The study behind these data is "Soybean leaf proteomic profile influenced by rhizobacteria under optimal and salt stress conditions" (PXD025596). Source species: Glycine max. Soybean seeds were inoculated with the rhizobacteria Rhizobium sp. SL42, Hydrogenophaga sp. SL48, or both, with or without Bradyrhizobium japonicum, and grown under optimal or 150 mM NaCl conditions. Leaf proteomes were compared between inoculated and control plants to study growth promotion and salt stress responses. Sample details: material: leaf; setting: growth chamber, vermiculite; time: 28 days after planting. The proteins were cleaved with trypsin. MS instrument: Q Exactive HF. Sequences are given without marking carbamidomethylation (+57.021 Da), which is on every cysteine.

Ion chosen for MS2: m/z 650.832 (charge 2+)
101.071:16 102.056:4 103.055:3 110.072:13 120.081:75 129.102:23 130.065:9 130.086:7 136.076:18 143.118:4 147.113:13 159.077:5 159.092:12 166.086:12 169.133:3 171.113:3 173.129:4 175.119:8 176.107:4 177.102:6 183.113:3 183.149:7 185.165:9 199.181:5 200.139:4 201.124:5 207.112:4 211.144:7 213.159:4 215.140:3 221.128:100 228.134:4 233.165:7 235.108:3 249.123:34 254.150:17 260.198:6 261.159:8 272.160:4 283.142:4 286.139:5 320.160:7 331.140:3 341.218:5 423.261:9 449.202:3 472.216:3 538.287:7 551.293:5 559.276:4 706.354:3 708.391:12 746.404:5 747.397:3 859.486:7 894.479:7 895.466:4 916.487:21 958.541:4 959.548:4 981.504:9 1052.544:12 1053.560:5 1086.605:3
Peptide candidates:
  TFASWGIDYLK - firm, 99%
Mods: none
Explained intensity: 60%
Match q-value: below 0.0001
Neutral mass: 1299.649 Da
Residues the ladder does not order: T1-F2, G6-I7
Peak annotations: 147.113 [y1] | 260.198 [y2] | 423.261 [y3] | 538.287 [y4] | 708.391 [y6] | 894.479 [y7] | 981.504 [y8] | 1052.544 [y9] | 249.123 [b2] | 320.160 [b3] | 129.102 [y1-H2O] | 130.086 [y1-NH3] | 221.128 [a2] | 143.118 [int. GI-CO] | 159.077 [int. AS] | 171.113 [int. GI] | 286.139 [int. GID] | 331.140 [int. SWG] | 449.202 [int. GIDY] | 472.216 [int. WGID] | 120.081 [imm. F] | 136.076 [imm. Y] | 159.092 [imm. W]